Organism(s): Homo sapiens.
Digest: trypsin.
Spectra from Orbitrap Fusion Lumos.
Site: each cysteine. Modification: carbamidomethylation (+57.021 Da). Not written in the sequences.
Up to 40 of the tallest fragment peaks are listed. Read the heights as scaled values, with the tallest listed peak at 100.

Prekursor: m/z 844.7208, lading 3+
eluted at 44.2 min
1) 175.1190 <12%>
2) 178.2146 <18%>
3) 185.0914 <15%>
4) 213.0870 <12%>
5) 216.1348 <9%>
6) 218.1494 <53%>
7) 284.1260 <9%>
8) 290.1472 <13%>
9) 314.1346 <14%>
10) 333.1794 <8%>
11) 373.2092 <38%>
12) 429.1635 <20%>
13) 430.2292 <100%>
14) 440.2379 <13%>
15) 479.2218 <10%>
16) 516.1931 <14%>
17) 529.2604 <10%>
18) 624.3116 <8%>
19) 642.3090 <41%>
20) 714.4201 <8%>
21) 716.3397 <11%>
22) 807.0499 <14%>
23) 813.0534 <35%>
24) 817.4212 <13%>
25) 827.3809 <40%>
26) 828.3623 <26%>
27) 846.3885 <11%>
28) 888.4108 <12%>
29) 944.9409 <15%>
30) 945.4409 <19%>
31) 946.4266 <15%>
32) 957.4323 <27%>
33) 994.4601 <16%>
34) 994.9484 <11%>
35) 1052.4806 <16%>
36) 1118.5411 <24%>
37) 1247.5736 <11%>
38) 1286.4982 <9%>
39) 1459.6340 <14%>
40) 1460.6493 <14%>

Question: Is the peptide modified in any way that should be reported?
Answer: No, none.

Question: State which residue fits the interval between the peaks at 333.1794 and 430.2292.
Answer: The observed gap, 97.0498, agrees with the residue mass of proline (P), 97.0528.

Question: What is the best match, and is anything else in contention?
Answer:
- DPTDSKPEDWDKPEHIPDPDAK [firm, 99%]

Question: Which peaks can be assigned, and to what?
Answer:
185.0914: a2
213.0870: b2
216.1348: SK internal
218.1494: y2
284.1260: PDA internal
314.1346: b3
333.1794: y3
429.1635: b4
430.2292: y4
516.1931: b5
529.2604: PTDSK internal
642.3090: y6
944.9409: y16²⁺
945.4409: y16²⁺+i
994.4601: b17²⁺
1118.5411: y10

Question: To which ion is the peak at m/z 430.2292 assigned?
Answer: m/z 430.2292 is labelled y4, which refers to the last 4 residues (PDAK), charge 1+.

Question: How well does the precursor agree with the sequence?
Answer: Expected m/z 844.7224; deviation -1.8 ppm.